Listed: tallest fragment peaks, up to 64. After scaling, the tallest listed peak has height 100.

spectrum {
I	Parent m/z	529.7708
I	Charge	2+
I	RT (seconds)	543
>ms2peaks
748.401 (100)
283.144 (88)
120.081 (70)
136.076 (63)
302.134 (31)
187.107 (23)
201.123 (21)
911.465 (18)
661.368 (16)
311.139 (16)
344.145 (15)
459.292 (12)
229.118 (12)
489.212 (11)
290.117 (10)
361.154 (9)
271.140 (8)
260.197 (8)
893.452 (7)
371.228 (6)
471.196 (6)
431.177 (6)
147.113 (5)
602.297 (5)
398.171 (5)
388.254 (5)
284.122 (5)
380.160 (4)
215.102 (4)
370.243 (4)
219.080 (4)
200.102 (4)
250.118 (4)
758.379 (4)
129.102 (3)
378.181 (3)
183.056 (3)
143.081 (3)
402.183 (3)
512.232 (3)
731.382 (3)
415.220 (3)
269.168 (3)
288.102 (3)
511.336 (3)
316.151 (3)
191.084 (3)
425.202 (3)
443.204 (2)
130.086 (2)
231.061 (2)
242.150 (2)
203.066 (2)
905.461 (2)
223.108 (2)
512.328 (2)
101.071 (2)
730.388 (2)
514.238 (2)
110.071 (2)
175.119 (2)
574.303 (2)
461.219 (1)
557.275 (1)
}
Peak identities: 101.071 = immonium Q; 120.081 = immonium F; 129.102 = y1-18; 130.086 = y1-17; 136.076 = immonium Y; 143.081 = internal AA; 147.113 = y1; 191.084 = internal SM-28; 200.102 = internal AQ; 219.080 = internal SM; 242.150 = internal QI; 260.197 = y2; 271.140 = internal AAQ; 283.144 = a2; 290.117 = internal SMA; 311.139 = b2; 361.154 = internal SMAA; 370.243 = y3-18; 371.228 = y3-17; 380.160 = b3-18; 388.254 = y3; 398.171 = b3; 402.183 = internal MAAQ; 459.292 = y4; 661.368 = y6; 730.388 = y7-18; 748.401 = y7; 893.452 = y8-18; 911.465 = y8
Sequence: FYSMAAQIK
Assignment confidence: 99%
Formula: C49H75N11O13S
Precursor mass error: +0.4 ppm
Explained intensity: 71%
Precursor neutral mass: 1057.527 Da
Stretches of unproven order: M4-A5

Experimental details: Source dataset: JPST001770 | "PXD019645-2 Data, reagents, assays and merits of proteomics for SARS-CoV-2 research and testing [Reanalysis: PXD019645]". The peptides result from digestion with trypsin. The peptides were measured on Orbitrap Fusion Lumos.